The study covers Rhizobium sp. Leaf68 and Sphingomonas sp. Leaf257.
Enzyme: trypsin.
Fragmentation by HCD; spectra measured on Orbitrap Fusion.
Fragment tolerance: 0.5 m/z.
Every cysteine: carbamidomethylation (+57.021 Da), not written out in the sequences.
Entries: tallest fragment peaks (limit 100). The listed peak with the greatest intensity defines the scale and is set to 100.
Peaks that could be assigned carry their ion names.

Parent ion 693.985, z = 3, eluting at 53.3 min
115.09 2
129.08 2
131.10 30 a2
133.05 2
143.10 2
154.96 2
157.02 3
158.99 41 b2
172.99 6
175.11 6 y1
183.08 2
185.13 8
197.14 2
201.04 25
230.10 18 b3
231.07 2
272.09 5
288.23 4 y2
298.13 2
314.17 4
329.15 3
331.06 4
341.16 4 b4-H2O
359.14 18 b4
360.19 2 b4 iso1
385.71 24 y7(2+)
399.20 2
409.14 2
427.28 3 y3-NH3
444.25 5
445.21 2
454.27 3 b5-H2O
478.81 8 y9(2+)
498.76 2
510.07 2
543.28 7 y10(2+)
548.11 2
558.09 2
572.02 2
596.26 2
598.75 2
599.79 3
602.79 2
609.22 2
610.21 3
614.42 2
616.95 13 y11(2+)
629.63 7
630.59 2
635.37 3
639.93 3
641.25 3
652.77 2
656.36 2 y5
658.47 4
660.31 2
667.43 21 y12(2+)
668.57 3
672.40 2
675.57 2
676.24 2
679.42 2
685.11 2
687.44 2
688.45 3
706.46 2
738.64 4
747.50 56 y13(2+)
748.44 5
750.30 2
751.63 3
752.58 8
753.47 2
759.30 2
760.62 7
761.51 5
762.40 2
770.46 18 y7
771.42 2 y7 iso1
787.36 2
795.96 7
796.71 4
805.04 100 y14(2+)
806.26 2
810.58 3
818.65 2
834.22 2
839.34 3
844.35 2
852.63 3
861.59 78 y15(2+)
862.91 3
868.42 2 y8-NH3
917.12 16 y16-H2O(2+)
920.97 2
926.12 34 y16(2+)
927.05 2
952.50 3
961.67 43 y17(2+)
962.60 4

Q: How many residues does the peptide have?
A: Its length is 19 residues.

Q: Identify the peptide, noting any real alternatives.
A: SAAEIDCTFEADGGPDRLR (confidence 99%)